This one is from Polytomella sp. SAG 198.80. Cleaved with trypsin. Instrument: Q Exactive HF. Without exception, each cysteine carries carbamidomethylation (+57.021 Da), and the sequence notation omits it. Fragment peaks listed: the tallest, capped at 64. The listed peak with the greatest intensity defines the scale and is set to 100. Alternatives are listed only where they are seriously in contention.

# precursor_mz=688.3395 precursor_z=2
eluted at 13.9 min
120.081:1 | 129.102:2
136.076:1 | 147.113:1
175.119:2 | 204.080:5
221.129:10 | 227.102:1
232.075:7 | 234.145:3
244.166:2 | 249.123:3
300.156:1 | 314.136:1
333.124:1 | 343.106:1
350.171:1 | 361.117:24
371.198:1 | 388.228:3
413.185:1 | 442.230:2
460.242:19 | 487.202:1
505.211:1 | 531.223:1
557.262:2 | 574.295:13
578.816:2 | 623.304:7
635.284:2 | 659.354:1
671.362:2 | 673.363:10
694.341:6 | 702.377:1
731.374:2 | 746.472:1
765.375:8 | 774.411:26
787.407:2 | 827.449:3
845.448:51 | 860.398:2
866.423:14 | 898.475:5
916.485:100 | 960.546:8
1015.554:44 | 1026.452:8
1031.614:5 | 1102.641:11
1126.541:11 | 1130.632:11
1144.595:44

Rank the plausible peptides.
CAEVAATVGENVR
Probability: 90%
Other candidates: nothing close

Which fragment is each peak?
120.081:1 [none] | 129.102:2 [none]
136.076:1 [none] | 147.113:1 [none]
175.119:2 [y1] | 204.080:5 [a2]
221.129:10 [none] | 227.102:1 [none]
232.075:7 [b2] | 234.145:3 [none]
244.166:2 [none] | 249.123:3 [none]
300.156:1 [internal-AEV] | 314.136:1 [none]
333.124:1 [a3] | 343.106:1 [b3-H2O]
350.171:1 [none] | 361.117:24 [b3]
371.198:1 [none] | 388.228:3 [y3]
413.185:1 [none] | 442.230:2 [none]
460.242:19 [none] | 487.202:1 [none]
505.211:1 [none] | 531.223:1 [b5]
557.262:2 [none] | 574.295:13 [y5]
578.816:2 [none] | 623.304:7 [none]
635.284:2 [none] | 659.354:1 [none]
671.362:2 [none] | 673.363:10 [y6]
694.341:6 [none] | 702.377:1 [none]
731.374:2 [none] | 746.472:1 [none]
765.375:8 [none] | 774.411:26 [y7]
787.407:2 [none] | 827.449:3 [none]
845.448:51 [y8] | 860.398:2 [none]
866.423:14 [none] | 898.475:5 [y9-H2O]
916.485:100 [y9] | 960.546:8 [none]
1015.554:44 [y10] | 1026.452:8 [none]
1031.614:5 [none] | 1102.641:11 [none]
1126.541:11 [none] | 1130.632:11 [none]
1144.595:44 [y11]

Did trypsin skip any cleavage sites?
No site was missed.